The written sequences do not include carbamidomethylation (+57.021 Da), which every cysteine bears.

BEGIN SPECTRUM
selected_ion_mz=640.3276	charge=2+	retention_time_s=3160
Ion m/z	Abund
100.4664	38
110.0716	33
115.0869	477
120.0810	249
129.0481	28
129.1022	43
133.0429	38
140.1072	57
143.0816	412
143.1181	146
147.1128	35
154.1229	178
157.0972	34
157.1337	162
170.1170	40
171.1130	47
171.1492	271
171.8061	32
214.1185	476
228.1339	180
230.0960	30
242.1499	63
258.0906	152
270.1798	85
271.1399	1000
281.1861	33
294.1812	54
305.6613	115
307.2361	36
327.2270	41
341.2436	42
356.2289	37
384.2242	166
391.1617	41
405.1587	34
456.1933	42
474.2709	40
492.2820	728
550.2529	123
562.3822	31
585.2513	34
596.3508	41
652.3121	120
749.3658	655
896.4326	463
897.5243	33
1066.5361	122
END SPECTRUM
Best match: [Carbamyl]-VAGIFPCPTFK (prob. 0.90)
Formula: C60H90N14O15S
Precursor mass error: -1.9 ppm
Explained intensity: 77%
Bond coverage: 9 of 10
From protein: Putative lipid scramblase CLPTM1 (Clptm1, Q8VBZ3)
Protein positions: 448-458
Peak assignments:
* 115.0869 = a1
* 120.0810 = imm F
* 129.1022 = y1-H2O
* 133.0429 = imm C(cam)
* 143.0816 = b1
* 143.1181 = int GI-CO
* 147.1128 = y1
* 171.1130 = int GI
* 214.1185 = b2
* 230.0960 = int PC-CO
* 242.1499 = int AGI
* 258.0906 = int PC
* 271.1399 = b3
* 294.1812 = y2
* 356.2289 = a4
* 384.2242 = b4
* 405.1587 = int FPC
* 456.1933 = int PCPT
* 474.2709 = y4-H2O
* 492.2820 = y4
* 652.3121 = y5
* 749.3658 = y6
* 896.4326 = y7
* 1066.5361 = y9

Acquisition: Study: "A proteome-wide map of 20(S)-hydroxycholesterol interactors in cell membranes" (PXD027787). Sample origin: Mus musculus. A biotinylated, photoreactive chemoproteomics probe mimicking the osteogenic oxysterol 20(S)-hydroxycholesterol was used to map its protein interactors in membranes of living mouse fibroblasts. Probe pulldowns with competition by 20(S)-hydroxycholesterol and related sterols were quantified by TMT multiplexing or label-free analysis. Cleaved with trypsin. Precursors were fragmented using HCD.